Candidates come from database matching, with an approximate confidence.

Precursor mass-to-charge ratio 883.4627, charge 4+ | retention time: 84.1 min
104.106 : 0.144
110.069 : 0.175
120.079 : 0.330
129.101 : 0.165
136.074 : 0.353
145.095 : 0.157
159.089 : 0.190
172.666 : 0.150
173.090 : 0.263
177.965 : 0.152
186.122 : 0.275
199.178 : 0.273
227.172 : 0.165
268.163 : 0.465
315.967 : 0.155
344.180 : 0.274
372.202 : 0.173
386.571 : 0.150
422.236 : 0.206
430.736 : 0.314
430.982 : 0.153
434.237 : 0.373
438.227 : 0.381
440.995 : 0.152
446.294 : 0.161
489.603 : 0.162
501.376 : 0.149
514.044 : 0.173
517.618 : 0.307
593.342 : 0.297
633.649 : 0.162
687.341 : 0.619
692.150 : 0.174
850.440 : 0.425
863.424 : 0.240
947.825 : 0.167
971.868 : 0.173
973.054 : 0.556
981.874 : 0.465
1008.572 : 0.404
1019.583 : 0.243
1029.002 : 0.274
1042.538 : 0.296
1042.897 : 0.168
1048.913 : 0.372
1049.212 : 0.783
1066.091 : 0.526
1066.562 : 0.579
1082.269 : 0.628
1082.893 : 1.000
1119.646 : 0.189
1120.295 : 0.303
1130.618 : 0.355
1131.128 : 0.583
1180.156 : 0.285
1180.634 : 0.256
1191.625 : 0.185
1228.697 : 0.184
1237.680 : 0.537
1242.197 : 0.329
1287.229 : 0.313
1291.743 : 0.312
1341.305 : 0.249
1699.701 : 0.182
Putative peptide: ATITSLWGKVNVEDAGGETLGRLLVVYPWTQ[Deamidated]R
P(correct): 30%
Competing matches: ATITSLWGKVNVEDAGGETLGRLLVVYPWTQR picked at isotope +1 15%; ATITSLWGKVN[Deamidated]VEDAGGETLGRLLVVYPWTQR 15%; another sequence or form 40%
Ions assigned, assuming the first:
m/z 1066.562: y19^2
m/z 1180.634: y21^2 +VE
m/z 173.090: b2 +AT
m/z 850.440: b17^2
m/z 1042.897: b29^3
m/z 268.163: b3-H2O
m/z 145.095: a2
m/z 136.074: Imm-Y
m/z 159.089: Imm-W

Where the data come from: Sampled organism(s): Homo sapiens. The digest was prepared with trypsin. The technique used to fragment the peptides was HCD.